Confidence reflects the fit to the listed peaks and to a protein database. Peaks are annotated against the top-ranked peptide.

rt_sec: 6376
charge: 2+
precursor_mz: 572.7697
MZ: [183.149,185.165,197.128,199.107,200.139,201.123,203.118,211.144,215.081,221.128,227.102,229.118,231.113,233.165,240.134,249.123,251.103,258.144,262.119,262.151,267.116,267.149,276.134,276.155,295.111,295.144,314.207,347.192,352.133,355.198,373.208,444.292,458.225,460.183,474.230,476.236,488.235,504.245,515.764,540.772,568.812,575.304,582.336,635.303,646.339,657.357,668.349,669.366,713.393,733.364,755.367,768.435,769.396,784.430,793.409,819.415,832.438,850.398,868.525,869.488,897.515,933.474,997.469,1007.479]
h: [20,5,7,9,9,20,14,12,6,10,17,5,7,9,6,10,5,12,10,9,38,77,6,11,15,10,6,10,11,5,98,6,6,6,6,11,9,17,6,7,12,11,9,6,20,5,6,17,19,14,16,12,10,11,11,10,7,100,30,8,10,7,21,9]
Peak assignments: y2+ +EK = 276.155, y3+ +P = 373.208, y4+ +D = 488.235, y5+ +F = 635.303, y8+ +GGT = 850.398, y9+ +F = 997.469, b2+ +FF = 295.144, y2-H2O+ = 258.144, y3-H2O+ = 355.198, a2+ = 267.149, int. FGG = 262.119
Candidate peptides:
  FFGGTFDPEK (90%)
  M[+15.9949]FGFAVEAEK (10%)
Share of listed intensity explained: 38%
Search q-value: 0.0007
From protein: DUF4177 domain-containing protein (CT0485, Q8KF47)
Location: 13-22
Species: Chlorobaculum tepidum
Neutral mass: 1143.525 Da
Order not fixed by the main ion series: G3-T5, E9-K10
Probable co-eluting peptide: TFIAPGDGVIR (2+, m/z 573.32): b2+ = 249.123, y4+ = 444.292, y7+ = 713.393, y8+ = 784.430, y9+ = 897.515

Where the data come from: The biological source of the sample is Chlorobaculum tepidum TLS. Sample conditions: material: whole cell lysate; time: 20 hours post incubation. Proteins were proteolysed with trypsin. Peptide fragmentation: HCD.